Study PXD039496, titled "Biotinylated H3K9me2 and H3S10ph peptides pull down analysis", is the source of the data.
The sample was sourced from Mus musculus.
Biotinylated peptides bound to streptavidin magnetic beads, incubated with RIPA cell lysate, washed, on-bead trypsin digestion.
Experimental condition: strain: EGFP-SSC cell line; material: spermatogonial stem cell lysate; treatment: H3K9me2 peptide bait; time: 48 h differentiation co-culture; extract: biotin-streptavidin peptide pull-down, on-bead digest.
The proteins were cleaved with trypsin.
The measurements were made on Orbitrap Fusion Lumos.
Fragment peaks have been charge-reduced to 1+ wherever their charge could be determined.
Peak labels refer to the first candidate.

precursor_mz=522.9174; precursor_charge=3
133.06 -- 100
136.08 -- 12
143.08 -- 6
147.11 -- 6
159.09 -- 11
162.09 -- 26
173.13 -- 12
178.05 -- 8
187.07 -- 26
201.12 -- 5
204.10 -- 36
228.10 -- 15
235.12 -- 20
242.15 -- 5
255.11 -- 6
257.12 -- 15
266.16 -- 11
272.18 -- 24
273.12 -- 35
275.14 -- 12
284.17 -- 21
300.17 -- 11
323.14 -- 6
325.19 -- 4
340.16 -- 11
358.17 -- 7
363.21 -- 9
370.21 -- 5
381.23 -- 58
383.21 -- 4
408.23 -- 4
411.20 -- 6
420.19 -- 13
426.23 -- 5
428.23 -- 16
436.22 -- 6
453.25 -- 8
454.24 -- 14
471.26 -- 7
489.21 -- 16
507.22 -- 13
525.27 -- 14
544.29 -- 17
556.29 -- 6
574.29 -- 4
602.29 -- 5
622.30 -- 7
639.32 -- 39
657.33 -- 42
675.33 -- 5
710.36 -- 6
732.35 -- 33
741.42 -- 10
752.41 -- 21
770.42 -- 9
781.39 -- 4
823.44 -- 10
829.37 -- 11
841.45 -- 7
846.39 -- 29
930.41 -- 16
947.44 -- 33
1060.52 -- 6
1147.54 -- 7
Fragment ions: y1 +K = 147.11, y2 +H = 284.17, y3 +P = 381.23, y4 +Y = 544.29, y5 +M = 675.33, y6 +G = 732.35, y7 +N = 846.39, y8 +T = 947.44, y9 +L = 1060.52, y10 +S = 1147.54, y10++ = 574.29, b2 +[Carbamidomethyl]-SQ = 273.12, b3 +F = 420.19, b4 +S = 507.22, y2-H2O = 266.16, y3-H2O = 363.21, y7-NH3 = 829.37, y8-NH3 = 930.41, b2-H2O = 255.11, b4-H2O = 489.21, b5-H2O = 602.29, immonium Y = 136.08
ID: [Carbamidomethyl]-SQFSLTNGMYPHK, likely, 75%
Precursor neutral mass: 1565.730 Da